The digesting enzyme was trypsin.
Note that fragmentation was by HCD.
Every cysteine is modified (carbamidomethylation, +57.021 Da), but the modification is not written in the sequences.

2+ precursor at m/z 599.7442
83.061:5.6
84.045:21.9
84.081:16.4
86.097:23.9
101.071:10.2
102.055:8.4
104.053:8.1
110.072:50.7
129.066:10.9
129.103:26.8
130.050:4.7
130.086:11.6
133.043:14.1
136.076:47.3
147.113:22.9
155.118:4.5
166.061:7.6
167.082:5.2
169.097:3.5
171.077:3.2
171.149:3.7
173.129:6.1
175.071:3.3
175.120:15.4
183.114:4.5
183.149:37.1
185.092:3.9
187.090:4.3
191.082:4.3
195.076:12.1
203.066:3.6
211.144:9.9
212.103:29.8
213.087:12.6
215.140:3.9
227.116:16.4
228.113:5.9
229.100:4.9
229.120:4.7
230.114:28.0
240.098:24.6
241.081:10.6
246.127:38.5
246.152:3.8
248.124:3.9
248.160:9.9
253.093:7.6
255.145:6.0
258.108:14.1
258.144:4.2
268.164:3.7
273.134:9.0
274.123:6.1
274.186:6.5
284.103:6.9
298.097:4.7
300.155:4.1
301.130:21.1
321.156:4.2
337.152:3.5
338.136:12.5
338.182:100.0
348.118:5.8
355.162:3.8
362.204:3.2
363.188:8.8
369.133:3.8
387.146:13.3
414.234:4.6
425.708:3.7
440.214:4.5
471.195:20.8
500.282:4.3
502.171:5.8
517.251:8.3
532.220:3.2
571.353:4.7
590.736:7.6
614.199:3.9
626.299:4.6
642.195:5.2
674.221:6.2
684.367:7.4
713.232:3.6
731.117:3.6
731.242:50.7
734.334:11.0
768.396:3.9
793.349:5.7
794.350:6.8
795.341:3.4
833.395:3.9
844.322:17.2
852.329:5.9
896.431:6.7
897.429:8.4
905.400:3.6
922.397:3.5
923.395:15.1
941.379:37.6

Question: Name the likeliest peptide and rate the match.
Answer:
  QEPLGGDDCHA: near certain, 99%

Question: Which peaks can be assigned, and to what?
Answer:
  84.045 imm E-H2O
  86.097 imm L/I
  101.071 a(1)+
  102.055 imm E
  110.072 imm H
  133.043 imm C(cam)
  227.116 y(2)+
  230.114 a(2)+
  240.098 b(2)-H2O+
  241.081 b(2)-NH3+
  258.108 b(2)+
  268.164 int PLG
  337.152 b(3)-H2O+
  338.136 b(3)-NH3+
  355.162 b(3)+
  369.133 y(3)-H2O+
  387.146 y(3)+
  440.214 int PLGGD
  471.195 y(9)++
  502.171 y(4)+
  590.736 prec-H2O++
  674.221 y(6)+
  713.232 y(7)-H2O+
  731.242 y(7)+
  844.322 y(8)+
  941.379 y(9)+